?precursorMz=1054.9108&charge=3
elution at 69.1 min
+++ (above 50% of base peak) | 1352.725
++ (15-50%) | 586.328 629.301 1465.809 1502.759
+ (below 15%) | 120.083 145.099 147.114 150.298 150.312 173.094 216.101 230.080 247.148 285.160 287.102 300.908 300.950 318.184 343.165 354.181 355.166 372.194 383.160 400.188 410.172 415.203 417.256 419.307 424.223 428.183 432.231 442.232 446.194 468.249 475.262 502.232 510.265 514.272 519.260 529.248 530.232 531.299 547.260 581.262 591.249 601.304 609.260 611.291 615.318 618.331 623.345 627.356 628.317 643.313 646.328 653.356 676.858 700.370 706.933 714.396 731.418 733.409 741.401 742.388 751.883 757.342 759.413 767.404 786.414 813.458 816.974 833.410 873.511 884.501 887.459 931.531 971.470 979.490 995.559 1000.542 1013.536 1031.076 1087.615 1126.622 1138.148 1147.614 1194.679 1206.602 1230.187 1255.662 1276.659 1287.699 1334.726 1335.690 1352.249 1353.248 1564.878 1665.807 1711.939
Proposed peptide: TATSVEDAITIAEDIGYPVLVRPSYVLGGR
Confidence: very likely
Precursor error: +15.7 ppm
Cleavages seen: 12 of 29
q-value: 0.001
Observed mass: 3161.711 Da
Fragment ions:
| m/z | ion |
|---|---|
| 1138.148 | y21^2+ |
| 1031.076 | y19^2+ |
| 1194.679 | y22^2+ |
| 873.511 | y16^2+ |
| 1087.615 | y20^2+ |
| 1352.249 | y25^2+ |
| 733.409 | y7-H2O |
| 995.559 | y18^2+ |
| 1287.699 | y24^2+ |
| 816.974 | y15^2+ |
| 442.232 | b5-H2O |
| 757.342 | b8-H2O |
| 343.165 | b4-H2O |
| 173.094 | b2 |
| 706.933 | y13^2+ |
| 971.470 | b10-H2O |
| 1230.187 | y23^2+ |
| 145.099 | a2 |

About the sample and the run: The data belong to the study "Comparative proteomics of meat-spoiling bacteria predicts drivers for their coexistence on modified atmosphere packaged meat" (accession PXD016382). Sample details: material: bacterial cells; medium: meat simulation medium; time: exponential growth phase. The digesting enzyme was trypsin. Fragmentation: HCD; instrument: Q Exactive HF-X.